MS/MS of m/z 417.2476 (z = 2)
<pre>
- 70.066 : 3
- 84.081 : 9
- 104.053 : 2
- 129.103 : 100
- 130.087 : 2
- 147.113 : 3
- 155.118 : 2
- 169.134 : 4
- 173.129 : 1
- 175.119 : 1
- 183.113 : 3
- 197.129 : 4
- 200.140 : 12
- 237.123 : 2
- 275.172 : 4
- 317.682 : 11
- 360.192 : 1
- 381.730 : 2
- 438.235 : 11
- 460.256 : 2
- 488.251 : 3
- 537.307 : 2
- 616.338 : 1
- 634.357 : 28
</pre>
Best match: AKPVYGAK (0.99)
Mass error: -0.0 ppm; Explained intensity: 91%; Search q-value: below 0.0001; Residues whose order the peaks leave open: G6-A7
Fragment annotation:
70.066: imm. P
84.081: imm. K-NH3
129.103: y1-H2O
130.087: y1-NH3
147.113: y1
183.113: b2-NH3
200.140: b2
275.172: y3
317.682: y6(2+)
360.192: int. PVY
381.730: y7(2+)
438.235: y4
488.251: int. PVYGA
537.307: y5
634.357: y6

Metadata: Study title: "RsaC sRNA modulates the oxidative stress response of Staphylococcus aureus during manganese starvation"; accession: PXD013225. Sampled organism(s): Staphylococcus aureus. The sample: material: cytoplasmic proteins; method: label-free nanoLC-MS/MS. Cleaved with trypsin.